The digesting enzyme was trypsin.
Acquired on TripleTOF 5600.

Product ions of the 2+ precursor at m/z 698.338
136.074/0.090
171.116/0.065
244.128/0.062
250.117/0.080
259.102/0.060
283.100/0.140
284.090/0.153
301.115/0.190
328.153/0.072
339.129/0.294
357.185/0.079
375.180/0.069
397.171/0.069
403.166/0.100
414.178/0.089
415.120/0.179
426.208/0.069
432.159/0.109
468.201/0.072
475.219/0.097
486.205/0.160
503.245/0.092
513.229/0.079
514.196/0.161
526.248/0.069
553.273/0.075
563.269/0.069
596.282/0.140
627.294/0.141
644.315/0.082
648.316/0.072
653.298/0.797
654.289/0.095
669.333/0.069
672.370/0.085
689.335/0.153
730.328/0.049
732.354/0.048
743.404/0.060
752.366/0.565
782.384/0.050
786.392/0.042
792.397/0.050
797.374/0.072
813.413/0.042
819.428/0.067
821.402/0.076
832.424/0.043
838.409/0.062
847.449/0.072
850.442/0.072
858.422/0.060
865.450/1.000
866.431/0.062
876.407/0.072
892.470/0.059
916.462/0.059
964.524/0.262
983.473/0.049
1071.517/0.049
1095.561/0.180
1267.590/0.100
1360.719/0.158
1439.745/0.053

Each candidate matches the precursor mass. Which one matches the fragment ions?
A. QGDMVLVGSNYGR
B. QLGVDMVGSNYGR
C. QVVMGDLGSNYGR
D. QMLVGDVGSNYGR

Candidate A. b and y ions matched in the spectrum: 10 for A, 5 for B, 3 for C and 5 for D.

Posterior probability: 99%
Marked peaks:
* 136.074 = imm. Y
* 244.128 = int. VGS
* 259.102 = int. GSN
* 283.100 = b3-H2O
* 284.090 = b3-NH3
* 301.115 = b3
* 403.166 = int. GDMV
* 432.159 = b4
* 514.196 = b5-NH3
* 596.282 = y5
* 644.315 = b6
* 653.298 = y6
* 689.335 = prec-H2O 2+
* 752.366 = y7
* 782.384 = b8-H2O
* 847.449 = y8-H2O
* 865.450 = y8
* 964.524 = y9
* 983.473 = b10-H2O
* 1095.561 = y10
* 1267.590 = y12